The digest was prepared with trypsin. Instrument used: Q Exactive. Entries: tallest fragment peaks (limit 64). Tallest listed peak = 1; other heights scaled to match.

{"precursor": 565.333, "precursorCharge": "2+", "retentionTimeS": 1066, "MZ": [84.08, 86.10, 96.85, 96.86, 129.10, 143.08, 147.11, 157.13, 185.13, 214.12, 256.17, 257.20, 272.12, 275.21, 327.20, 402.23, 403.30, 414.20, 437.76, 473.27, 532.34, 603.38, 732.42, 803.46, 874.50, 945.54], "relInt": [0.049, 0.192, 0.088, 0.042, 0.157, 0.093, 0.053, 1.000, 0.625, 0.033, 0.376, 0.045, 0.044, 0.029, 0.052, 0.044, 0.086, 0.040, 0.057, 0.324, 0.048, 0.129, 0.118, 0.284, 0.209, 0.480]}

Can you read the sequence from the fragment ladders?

Precursor (2+) at m/z 565.333: neutral mass 1128.651 Da.

For the y series, read from the C-terminus and start from water plus a proton (19.018):
y1 147.11: +128.09 = K
y2 275.21: +128.10 = K
y3 403.30: +128.09 = K
y4 532.34: +129.04 = E
y5 603.38: +71.04 = A
y6 732.42: +129.04 = E
y7 803.46: +71.04 = A
y8 874.50: +71.04 = A
y9 945.54: +71.04 = A
From the final y ion to the whole peptide (MH+): 184.12 = a gap (could be A + L/I, in either order)

The b series is read from the N-terminus and starts from a proton (1.007):
b2 185.13: +184.12 = a gap (could be A + L/I, in either order)
b3 256.17: +71.04 = A
b4 327.20: +71.03 = A

Reading, N- to C-terminus: [184.12 Da]AAAEAEKKK (unresolved stretches are given as masses).

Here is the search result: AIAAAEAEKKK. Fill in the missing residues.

AI weighs 184.121, for the gap of 184.12.
Its calculated mass is 1128.650 Da, and the precursor gives 1128.651.

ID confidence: high, 99%
Fragment matches: 147.11: y1, 275.21: y2, 403.30: y3, 532.34: y4, 603.38: y5, 732.42: y6, 803.46: y7, 402.23: y7^2+, 874.50: y8, 437.76: y8^2+, 945.54: y9, 473.27: y9^2+, 185.13: b2, 256.17: b3, 327.20: b4, 129.10: y1-18, 257.20: y2-18, 157.13: a2, 143.08: internal AA, 214.12: internal AAA, 272.12: internal AAE, 84.08: imm(K-17), 86.10: imm(L/I)